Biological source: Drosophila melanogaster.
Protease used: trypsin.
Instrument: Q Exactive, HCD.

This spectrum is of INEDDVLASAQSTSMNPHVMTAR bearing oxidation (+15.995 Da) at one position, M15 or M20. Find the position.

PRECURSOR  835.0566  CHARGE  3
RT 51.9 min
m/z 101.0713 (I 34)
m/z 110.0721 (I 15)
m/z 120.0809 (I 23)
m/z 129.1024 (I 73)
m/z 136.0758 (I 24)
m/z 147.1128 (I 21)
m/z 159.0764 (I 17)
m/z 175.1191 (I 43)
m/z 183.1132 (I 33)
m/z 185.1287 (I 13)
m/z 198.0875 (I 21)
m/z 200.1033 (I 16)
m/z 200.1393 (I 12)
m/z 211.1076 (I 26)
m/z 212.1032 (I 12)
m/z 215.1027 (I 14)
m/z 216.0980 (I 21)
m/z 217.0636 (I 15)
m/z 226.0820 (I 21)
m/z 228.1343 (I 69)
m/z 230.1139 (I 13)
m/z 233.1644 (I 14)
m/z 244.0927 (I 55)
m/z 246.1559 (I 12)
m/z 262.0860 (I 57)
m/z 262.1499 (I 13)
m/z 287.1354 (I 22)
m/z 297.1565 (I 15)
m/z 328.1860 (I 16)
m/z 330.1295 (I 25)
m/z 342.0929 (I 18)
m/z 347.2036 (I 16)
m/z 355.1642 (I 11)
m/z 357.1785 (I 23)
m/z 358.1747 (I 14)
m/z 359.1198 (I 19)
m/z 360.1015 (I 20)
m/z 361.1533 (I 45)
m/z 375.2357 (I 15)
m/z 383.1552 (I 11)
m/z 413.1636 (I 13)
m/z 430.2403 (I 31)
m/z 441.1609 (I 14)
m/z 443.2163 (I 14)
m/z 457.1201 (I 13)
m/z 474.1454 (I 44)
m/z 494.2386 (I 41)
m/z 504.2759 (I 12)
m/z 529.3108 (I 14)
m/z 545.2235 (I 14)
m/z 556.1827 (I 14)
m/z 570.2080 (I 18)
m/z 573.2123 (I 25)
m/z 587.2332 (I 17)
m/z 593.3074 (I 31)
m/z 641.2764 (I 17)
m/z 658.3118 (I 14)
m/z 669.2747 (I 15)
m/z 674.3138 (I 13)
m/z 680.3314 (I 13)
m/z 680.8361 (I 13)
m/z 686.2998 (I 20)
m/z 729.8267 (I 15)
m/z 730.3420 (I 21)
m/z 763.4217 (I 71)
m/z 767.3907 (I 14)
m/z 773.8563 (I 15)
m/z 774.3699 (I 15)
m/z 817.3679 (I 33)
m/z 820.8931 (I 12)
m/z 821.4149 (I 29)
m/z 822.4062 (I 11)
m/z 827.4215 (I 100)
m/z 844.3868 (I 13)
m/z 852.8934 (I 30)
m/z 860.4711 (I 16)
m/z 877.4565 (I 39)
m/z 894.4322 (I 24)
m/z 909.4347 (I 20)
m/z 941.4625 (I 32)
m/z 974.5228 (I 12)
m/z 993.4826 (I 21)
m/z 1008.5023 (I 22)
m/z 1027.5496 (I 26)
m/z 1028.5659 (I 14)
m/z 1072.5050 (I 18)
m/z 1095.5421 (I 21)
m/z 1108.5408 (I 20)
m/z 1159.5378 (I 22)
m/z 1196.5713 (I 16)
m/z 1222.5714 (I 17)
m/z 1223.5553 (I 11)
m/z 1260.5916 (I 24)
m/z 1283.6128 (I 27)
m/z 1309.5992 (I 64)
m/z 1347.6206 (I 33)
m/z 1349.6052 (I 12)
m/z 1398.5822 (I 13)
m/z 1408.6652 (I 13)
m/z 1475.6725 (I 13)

The signal assigned to y4 at 494.2386, y7 at 827.4215 and y8 at 941.4625 is compatible with M20 and not with M15. The site of modification is M20; the peptide is INEDDVLASAQSTSMNPHVM[Oxidation]TAR.

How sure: firm, 99%
Ions assigned:
  175.1191 y1 +R
  246.1559 y2 +A
  347.2036 y3 +T
  494.2386 y4 +M[Oxidation]
  593.3074 y5 +V
  297.1565 y5++
  827.4215 y7 +PH
  941.4625 y8 +N
  1072.5050 y9 +M
  1159.5378 y10 +S
  1260.5916 y11 +T
  1347.6206 y12 +S
  674.3138 y12++
  1475.6725 y13 +Q
  773.8563 y14++ +A
  817.3679 y15++ +S
  852.8934 y16++ +A
  909.4347 y17++ +L
  228.1343 b2 +IN
  357.1785 b3 +E
  587.2332 b5 +DD
  686.2998 b6 +V
  430.2403 y4-CH4SO
  529.3108 y5-CH4SO
  763.4217 y7-CH4SO
  1008.5023 y9-CH4SO
  1095.5421 y10-CH4SO
  1283.6128 y12-CH4SO
  729.8267 y13-NH3++
  820.8931 y16-CH4SO++
  844.3868 y16-NH3++
  211.1076 b2-NH3
  570.2080 b5-NH3
  669.2747 b6-NH3
  200.1393 a2
  212.1032 internal ASA-H2O
  230.1139 internal ASA
  287.1354 internal SAQ
  328.1860 internal DVL
  330.1295 internal DDV
  342.0929 internal EDD-H2O
  358.1747 internal ASAQ
  359.1198 internal NED
  360.1015 internal EDD
  443.2163 internal DDVL
  474.1454 internal NEDD
  101.0713 Imm-Q
  110.0721 Imm-H